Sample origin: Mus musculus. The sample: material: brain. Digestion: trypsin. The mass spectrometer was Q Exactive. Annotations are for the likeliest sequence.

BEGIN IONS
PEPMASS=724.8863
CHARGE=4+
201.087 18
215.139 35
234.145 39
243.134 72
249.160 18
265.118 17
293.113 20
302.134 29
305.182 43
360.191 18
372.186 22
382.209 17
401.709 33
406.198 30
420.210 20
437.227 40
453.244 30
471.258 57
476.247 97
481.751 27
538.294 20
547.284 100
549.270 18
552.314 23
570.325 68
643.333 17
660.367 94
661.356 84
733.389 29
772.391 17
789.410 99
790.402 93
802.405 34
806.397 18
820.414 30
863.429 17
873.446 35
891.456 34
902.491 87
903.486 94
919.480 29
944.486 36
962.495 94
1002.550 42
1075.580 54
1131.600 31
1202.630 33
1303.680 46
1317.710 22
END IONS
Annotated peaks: no assignments
Putative peptide: unidentified